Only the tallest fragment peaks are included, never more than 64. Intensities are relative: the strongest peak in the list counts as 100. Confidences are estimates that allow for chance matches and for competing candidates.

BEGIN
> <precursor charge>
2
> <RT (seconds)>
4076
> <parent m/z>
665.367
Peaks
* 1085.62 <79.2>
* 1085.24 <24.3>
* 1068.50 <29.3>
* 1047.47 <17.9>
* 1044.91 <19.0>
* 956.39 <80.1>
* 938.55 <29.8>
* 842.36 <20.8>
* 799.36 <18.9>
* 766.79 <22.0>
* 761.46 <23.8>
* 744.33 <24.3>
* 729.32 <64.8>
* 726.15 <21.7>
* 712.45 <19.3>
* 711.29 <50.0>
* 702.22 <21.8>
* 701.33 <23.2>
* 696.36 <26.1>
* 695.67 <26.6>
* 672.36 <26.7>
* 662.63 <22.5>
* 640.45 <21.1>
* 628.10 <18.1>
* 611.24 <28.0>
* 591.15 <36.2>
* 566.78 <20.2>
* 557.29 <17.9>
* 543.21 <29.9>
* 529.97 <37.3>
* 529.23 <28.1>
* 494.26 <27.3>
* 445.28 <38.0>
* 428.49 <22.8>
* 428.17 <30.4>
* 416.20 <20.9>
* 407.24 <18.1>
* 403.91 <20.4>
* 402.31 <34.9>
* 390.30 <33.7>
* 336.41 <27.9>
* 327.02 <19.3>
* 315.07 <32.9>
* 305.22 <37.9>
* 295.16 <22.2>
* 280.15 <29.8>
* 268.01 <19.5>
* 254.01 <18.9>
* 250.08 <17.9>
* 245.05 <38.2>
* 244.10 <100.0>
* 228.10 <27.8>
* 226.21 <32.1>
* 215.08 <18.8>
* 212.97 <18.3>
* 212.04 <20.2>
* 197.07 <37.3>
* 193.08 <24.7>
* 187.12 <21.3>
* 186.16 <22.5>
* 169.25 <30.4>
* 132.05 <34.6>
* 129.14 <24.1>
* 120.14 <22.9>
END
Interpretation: (+57.02)-EKLEATINELI - uncertain; alternatively E(+57.02)KLEATINELI - uncertain; alternatively EK(+57.02)LEATINELI - outside chance
Localization is not certain.
Peak annotations (first sequence):
y1	132.05
b2	315.07
b3	428.17
b4	557.29
b6	729.32
b7	842.36
b8	956.39
b9	1085.62
b5-NH3	611.24
b6-H2O	711.29
b9-NH3	1068.50
a4	529.23
a6	701.33
b6-H2O isotope	712.45

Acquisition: Proteins were digested with trypsin. The peptide ions were fragmented by HCD. Fragments were measured at unit resolution, so match them within 0.5 m/z.